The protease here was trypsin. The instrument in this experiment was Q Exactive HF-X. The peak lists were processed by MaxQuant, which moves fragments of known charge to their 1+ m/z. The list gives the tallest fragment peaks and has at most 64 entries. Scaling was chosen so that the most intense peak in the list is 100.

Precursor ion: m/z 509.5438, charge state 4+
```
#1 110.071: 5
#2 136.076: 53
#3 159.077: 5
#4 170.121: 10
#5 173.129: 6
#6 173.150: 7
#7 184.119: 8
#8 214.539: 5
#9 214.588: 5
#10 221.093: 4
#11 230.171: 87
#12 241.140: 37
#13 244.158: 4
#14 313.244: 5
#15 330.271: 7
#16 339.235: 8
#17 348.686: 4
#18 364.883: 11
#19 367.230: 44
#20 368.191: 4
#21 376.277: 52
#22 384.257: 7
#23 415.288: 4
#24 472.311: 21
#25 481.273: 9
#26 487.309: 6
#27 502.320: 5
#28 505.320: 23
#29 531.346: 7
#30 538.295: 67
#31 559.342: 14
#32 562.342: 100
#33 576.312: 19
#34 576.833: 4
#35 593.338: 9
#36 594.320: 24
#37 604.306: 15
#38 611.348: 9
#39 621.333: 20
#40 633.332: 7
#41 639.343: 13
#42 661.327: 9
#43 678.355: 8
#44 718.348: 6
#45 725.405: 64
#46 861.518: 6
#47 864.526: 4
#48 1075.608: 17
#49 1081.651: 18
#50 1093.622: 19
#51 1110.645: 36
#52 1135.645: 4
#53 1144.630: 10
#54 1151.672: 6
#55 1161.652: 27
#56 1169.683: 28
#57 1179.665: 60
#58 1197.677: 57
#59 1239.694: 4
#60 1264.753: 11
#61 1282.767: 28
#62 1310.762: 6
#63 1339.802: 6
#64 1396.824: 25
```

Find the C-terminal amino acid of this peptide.
K, lysine.

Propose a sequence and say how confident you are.
(tmt)-HNGTGGK(tmt)SIYGEK(tmt)
Confidence: firm

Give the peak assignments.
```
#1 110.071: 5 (imm(H))
#2 136.076: 53 (imm(Y))
#3 159.077: 5 (int(GT))
#4 170.121: 10 (?)
#5 173.129: 6 (?)
#6 173.150: 7 (?)
#7 184.119: 8 (b1(2+))
#8 214.539: 5 (?)
#9 214.588: 5 (?)
#10 221.093: 4 (int(YG))
#11 230.171: 87 (tag ion)
#12 241.140: 37 (b2(2+))
#13 244.158: 4 (y2-H2O(2+))
#14 313.244: 5 (?)
#15 330.271: 7 (?)
#16 339.235: 8 (a1)
#17 348.686: 4 (b5(2+))
#18 364.883: 11 (?)
#19 367.230: 44 (b1)
#20 368.191: 4 (b6-H2O(2+))
#21 376.277: 52 (y1)
#22 384.257: 7 (?)
#23 415.288: 4 (int(GK(tmt)))
#24 472.311: 21 (int(GGK(tmt)))
#25 481.273: 9 (b2)
#26 487.309: 6 (y2-H2O)
#27 502.320: 5 (int(GK(tmt)S))
#28 505.320: 23 (y2)
#29 531.346: 7 (?)
#30 538.295: 67 (b3)
#31 559.342: 14 (int(GGK(tmt)S))
#32 562.342: 100 (y3)
#33 576.312: 19 (?)
#34 576.833: 4 (?)
#35 593.338: 9 (?)
#36 594.320: 24 (?)
#37 604.306: 15 (?)
#38 611.348: 9 (a4)
#39 621.333: 20 (b4-H2O)
#40 633.332: 7 (?)
#41 639.343: 13 (b4)
#42 661.327: 9 (?)
#43 678.355: 8 (b5-H2O)
#44 718.348: 6 (?)
#45 725.405: 64 (y4)
#46 861.518: 6 (?)
#47 864.526: 4 (?)
#48 1075.608: 17 (?)
#49 1081.651: 18 (?)
#50 1093.622: 19 (b7-NH3)
#51 1110.645: 36 (b7)
#52 1135.645: 4 (?)
#53 1144.630: 10 (?)
#54 1151.672: 6 (?)
#55 1161.652: 27 (?)
#56 1169.683: 28 (a8)
#57 1179.665: 60 (b8-H2O)
#58 1197.677: 57 (b8)
#59 1239.694: 4 (?)
#60 1264.753: 11 (?)
#61 1282.767: 28 (a9)
#62 1310.762: 6 (b9)
#63 1339.802: 6 (y8)
#64 1396.824: 25 (y9)
```

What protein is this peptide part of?
Peptidyl-prolyl cis-trans isomerase A (PPIA, P62937), residues 70 to 82.

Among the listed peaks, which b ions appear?
b1, b2, b3, b4, b5, b7, b8 and b9.